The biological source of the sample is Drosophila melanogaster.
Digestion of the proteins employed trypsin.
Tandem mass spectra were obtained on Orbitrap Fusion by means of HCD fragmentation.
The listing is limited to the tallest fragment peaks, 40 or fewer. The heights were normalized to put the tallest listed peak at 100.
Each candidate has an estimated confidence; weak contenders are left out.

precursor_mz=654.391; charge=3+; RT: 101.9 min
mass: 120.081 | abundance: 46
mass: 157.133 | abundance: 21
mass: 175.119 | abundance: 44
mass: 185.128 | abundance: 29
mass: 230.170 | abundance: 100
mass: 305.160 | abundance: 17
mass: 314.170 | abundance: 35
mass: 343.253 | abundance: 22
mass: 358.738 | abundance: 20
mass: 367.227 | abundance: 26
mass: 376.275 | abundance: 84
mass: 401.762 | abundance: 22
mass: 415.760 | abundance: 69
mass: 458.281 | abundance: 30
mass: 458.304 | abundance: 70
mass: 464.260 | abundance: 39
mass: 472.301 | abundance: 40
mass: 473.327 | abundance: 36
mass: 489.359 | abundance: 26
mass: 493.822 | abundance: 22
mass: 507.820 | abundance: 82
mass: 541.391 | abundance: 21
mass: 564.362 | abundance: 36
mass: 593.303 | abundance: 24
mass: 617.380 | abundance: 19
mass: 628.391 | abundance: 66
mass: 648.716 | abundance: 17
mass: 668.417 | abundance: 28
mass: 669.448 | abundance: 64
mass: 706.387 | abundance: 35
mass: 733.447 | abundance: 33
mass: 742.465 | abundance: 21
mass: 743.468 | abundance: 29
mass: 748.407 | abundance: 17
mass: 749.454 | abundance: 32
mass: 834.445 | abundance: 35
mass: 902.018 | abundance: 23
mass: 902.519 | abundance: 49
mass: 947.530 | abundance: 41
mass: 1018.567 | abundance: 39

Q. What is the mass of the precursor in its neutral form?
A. 1960.151 Da [(m/z − 1.00728) × 3].

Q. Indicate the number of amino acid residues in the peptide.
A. Residue count: 13.

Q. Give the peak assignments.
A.
- y1 +R, 175.12
- y4 +AAF, 464.26
- y5 +E, 593.30
- y6 +L, 706.39
- y7 +Q, 834.45
- y8 +L, 947.53
- y9 +A, 1018.57
- b2++ +[+229.1629]-K[+229.1629]E, 358.74
- b3++ +N, 415.76
- b4++ +I, 472.30
- b5++ +A, 507.82
- b6++ +L, 564.36
- b7++ +Q, 628.39
- b9++ +LE, 749.45
- y2-NH3, 305.16
- p-NH3+++, 648.72
- IA-CO internal, 157.13
- IA internal, 185.13
- LEA internal, 314.17
- immonium F, 120.08
- tag ion, 230.17

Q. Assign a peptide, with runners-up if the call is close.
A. [+229.1629]-K[+229.1629]ENIALQLEAAFR
Estimated probability: 0.99
Next best: none

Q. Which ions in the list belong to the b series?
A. b2, b3, b4, b5, b6, b7 and b9.